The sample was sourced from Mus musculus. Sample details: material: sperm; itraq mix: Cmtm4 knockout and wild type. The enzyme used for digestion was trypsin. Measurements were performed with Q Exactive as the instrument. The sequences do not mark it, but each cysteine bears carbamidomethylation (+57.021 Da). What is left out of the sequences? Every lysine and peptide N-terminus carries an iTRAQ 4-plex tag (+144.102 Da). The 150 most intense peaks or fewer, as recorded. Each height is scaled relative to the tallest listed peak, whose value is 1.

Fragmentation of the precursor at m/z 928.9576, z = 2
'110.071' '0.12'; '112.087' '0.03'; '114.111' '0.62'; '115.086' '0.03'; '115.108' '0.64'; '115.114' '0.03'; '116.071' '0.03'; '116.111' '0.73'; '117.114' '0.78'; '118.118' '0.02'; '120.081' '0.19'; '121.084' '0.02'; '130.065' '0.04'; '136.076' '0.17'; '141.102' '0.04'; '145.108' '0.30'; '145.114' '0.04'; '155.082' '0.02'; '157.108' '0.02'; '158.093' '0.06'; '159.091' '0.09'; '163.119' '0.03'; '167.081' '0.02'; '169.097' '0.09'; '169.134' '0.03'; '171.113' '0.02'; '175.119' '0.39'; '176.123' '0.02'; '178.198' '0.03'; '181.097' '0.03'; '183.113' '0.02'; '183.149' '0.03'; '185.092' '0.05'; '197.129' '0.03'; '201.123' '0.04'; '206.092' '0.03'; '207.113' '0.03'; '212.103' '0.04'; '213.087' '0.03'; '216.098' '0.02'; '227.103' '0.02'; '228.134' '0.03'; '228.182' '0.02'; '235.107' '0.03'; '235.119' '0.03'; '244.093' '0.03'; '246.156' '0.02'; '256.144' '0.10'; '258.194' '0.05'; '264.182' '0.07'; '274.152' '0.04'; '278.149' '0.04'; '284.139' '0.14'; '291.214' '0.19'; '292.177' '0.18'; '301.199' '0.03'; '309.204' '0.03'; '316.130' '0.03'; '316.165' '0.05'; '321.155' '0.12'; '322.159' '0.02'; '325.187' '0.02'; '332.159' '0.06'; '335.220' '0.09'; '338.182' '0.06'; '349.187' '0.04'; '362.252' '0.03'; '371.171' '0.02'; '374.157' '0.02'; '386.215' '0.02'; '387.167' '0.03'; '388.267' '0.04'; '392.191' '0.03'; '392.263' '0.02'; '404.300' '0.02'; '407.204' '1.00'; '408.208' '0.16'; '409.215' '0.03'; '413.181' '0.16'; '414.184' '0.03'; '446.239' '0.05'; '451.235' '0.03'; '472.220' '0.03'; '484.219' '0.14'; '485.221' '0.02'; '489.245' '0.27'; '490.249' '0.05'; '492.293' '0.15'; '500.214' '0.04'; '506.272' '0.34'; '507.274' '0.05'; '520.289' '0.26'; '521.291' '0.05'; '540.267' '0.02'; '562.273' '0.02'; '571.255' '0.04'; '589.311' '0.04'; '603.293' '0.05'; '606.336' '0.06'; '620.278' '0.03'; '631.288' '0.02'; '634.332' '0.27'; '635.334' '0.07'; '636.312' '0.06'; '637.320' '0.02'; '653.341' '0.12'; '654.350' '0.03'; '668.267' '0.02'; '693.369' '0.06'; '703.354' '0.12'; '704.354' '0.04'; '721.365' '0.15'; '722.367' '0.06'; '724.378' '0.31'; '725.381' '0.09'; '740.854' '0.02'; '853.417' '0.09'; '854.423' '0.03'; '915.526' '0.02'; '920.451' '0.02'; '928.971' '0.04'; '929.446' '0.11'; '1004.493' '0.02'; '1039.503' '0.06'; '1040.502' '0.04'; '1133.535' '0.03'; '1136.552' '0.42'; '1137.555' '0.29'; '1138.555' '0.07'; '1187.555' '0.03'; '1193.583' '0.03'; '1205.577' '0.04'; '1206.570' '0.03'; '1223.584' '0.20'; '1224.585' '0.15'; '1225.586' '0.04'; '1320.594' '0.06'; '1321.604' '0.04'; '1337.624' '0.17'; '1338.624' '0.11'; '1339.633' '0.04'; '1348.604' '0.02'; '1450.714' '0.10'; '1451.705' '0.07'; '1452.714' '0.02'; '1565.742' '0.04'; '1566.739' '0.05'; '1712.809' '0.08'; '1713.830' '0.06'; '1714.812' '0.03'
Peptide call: FDLNSPWEAFPAYR
Chance of being right: 99%
Other candidates: none found
Matched intensity: 85%
Organism: Mus musculus
Precursor neutral mass: 1855.901 Da
Order not fixed by the main ion series: P11-A12
Peak assignments: y1 (175.119); y2 (338.182); y4 (506.272); y5 (653.341); y6 (724.378); y7 (853.417); y8 (1039.503); y9 (1136.552); y10 (1223.584); y11 (1337.624); y12 (1450.714); y13 (1565.742); b1 (292.177); b2 (407.204); b3 (520.289); b4 (634.332); b5 (721.365); b7 (1004.493); b8 (1133.535); y1-H2O (157.108); y1-NH3 (158.093); y2-NH3 (321.155); y3-NH3 (392.191); y4-NH3 (489.245); y5-NH3 (636.312); y10-H2O (1205.577); y10-H2O^2 (603.293); y11-NH3 (1320.594); b5-H2O (703.354); b9-NH3 (1187.555); a1 (264.182); a3 (492.293); a4 (606.336); a5 (693.369); parent-NH3^2 (920.451); internal PA-CO (141.102); internal SP-H2O (167.081); internal PA (169.097); internal SP (185.092); internal AY-CO (207.113); internal LN (228.134); internal AY (235.107); internal PW-CO (256.144); internal PW (284.139); internal WE (316.130); internal AFP (316.165); internal PAY (332.159); internal SPW (371.171); internal WEA (387.167); internal PWE (413.181); internal PWEA (484.219); internal SPWE (500.214); internal PWEAF (631.288); imm(R-NH3) (112.087); imm(F) (120.081); imm(Y) (136.076); imm(W) (159.091); whole tag (145.108); reporter ion (114.111); reporter ion (115.108); reporter ion (115.114); reporter ion (116.111); reporter ion (117.114); reporter ion iso1 (118.118); imm(F) iso1 (121.084); y1 iso1 (176.123); y2-NH3 iso1 (322.159); b2 iso1 (408.208); b2 iso2 (409.215); internal PWE iso1 (414.184); internal PWEA iso1 (485.221); y4-NH3 iso1 (490.249); y4 iso1 (507.274); b3 iso1 (521.291); b4 iso1 (635.334); y5-NH3 iso1 (637.320); y5 iso1 (654.350); b5-H2O iso1 (704.354); b5 iso1 (722.367); y6 iso1 (725.381); y7 iso1 (854.423); y8 iso1 (1040.502); y9 iso1 (1137.555); y9 iso2 (1138.555); y10-H2O iso1 (1206.570); y10 iso1 (1224.585); y10 iso2 (1225.586); y11-NH3 iso1 (1321.604); y11 iso1 (1338.624); y11 iso2 (1339.633); y12 iso1 (1451.705); y12 iso2 (1452.714); y13 iso1 (1566.739)